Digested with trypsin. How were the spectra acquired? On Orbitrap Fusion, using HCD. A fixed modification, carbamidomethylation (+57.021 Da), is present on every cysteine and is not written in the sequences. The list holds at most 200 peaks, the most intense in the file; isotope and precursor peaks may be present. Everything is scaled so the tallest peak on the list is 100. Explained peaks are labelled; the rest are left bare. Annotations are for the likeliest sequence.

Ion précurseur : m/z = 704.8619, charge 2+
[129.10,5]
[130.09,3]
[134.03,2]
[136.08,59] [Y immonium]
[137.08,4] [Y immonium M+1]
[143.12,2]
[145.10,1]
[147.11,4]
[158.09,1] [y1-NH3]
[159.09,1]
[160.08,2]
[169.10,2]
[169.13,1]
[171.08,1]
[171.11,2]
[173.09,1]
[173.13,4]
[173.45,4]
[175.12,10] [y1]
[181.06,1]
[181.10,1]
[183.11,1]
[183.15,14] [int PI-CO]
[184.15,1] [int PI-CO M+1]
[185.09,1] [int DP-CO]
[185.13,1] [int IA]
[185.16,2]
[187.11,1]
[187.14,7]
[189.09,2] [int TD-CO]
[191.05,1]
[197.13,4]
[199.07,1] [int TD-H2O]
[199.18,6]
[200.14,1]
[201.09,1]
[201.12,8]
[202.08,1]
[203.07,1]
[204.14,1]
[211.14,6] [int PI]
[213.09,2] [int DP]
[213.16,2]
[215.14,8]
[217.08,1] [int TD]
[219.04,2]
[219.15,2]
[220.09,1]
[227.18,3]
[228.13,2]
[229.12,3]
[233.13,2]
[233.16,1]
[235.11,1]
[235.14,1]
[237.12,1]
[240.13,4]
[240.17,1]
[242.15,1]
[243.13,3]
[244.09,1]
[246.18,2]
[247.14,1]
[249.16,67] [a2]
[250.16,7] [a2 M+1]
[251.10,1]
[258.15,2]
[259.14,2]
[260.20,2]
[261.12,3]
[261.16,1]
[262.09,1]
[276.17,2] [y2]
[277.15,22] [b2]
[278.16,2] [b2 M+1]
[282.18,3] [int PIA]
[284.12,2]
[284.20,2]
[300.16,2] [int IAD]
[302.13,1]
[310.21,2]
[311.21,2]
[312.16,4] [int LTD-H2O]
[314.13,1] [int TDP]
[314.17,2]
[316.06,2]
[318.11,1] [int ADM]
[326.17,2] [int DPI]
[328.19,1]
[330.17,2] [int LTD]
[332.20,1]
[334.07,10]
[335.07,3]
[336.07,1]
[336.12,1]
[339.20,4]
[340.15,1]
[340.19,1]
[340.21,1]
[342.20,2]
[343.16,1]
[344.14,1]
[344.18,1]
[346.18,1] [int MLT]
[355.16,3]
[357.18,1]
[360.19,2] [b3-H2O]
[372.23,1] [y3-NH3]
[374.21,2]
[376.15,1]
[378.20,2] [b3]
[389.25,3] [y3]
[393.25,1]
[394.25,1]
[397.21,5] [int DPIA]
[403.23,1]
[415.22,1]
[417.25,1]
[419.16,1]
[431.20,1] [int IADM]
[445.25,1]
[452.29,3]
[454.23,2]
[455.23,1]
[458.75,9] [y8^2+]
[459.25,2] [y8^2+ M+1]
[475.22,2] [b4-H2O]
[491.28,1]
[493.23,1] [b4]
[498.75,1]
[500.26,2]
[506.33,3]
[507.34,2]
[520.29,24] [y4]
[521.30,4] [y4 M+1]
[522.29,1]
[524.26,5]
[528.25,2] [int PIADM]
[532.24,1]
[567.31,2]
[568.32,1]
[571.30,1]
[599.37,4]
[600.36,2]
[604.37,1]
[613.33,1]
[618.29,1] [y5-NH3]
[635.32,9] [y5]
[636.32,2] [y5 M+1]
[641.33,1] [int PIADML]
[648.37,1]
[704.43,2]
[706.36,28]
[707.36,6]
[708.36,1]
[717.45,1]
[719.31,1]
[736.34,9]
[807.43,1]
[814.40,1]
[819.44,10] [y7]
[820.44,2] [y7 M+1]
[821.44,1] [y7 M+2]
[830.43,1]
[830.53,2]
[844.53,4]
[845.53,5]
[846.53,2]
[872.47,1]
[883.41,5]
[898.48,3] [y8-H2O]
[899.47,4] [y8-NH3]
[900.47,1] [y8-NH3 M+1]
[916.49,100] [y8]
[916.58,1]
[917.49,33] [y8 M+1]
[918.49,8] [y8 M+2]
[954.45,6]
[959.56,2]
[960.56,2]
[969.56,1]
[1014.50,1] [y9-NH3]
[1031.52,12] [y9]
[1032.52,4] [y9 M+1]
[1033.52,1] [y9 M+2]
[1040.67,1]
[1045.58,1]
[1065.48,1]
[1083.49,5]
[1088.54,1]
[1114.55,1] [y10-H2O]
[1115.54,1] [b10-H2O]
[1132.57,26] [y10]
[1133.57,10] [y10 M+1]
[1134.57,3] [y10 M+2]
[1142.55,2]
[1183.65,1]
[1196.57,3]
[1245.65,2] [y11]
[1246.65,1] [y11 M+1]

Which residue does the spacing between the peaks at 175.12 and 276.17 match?
A residue mass of 101.05, that of threonine (T), matches the observed gap of 101.05.

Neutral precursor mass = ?
Subtract 1.00728 from the m/z and multiply the result by 2: 1407.709 Da.

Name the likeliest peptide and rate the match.
YLTDPIADMLTR
Confidence in the match: 0.99
Likely co-fragmented peptide: ITLEAFPDYWR, charge 2, m/z 705.86; its peaks: b2 = 215.14, y3 = 524.26, y5 = 736.34, y6 = 883.41, y7 = 954.45, y8 = 1083.49, y9 = 1196.57